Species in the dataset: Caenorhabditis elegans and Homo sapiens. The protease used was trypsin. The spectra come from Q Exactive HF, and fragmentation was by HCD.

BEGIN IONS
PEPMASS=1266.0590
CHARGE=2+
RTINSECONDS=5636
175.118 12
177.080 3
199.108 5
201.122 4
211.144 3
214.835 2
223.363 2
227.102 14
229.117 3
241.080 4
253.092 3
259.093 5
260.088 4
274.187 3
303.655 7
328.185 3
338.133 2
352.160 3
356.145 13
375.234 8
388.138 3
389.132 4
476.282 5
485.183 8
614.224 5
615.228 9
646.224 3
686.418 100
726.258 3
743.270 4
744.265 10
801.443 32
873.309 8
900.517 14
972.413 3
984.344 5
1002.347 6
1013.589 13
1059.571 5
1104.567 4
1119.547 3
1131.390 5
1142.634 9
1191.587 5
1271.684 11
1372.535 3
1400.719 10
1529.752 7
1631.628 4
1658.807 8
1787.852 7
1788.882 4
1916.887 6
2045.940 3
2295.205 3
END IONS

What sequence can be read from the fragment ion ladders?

Precursor at m/z 1266.0590 and 2+, hence neutral mass 2530.103 Da.

y series, C-terminal end first, starting from the mass of water plus a proton (19.018):
y1 175.118: +156.100 = R
y2 274.187: +99.069 = V
y3 375.234: +101.047 = T
y4 476.282: +101.048 = T
y6 686.418: +210.136 = tentatively L/I + P, order unknown
y7 801.443: +115.025 = D
y8 900.517: +99.074 = V
y9 1013.589: +113.072 = L/I
y10 1142.634: +129.045 = E
y11 1271.684: +129.050 = E
y12 1400.719: +129.035 = E
y13 1529.752: +129.033 = E
y14 1658.807: +129.055 = E
y15 1787.852: +129.045 = E
y16 1916.887: +129.035 = E
y17 2045.940: +129.053 = E
Between the last y ion and the whole peptide (MH+): 485.17 = an unresolved gap

b ladder as read from the N-terminus, with a proton (1.007) as the base:
b 260.088: +259.081 = tentatively C(+57.02) + V, or M + Q, order unknown
b 615.228: +355.140 = an unresolved gap
b 744.265: +129.037 = E
b 873.309: +129.044 = E
b 1002.347: +129.038 = E
b 1131.390: +129.043 = E

The complement of y 2045.940 lies 226.09 from b 260.088: tentatively E + P, order unknown

Partial sequence: [gap 259.081][gap 226.09]EEEEEEEELVD[gap 210.136]TTVR. Any L could be I.

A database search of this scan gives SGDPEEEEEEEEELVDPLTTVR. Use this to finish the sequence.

259.081 Da is SGD, whose residues add up to 259.080.
226.09 Da is PE, whose residues add up to 226.095.
210.136 Da is PL, whose residues add up to 210.137.
The whole peptide comes to 2530.108 Da, against 2530.103 measured.

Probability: 99%
Matched peaks:
mz,ion
686.42,y6
801.44,y7
900.52,y8
227.10,PE internal
1013.59,y9
356.15,PEE internal
175.12,y1
1271.68,y11
744.27,b7
1400.72,y12
1142.63,y10
615.23,b6
375.23,y3
1658.81,y14
485.18,PEEE internal
873.31,b8
1529.75,y13
1787.85,y15
1002.35,b9
1916.89,y16
476.28,y4
259.09,EE internal
1131.39,b10
199.11,PE-CO internal
984.34,b9-H2O
260.09,b3
1631.63,b14
201.12,TV internal
241.08,EE-H2O internal
743.27,PEEEEE internal
726.26,b7-H2O
2045.94,y17
211.14,PL internal
274.19,y2
328.19,LVD internal
338.13,PEE-H2O internal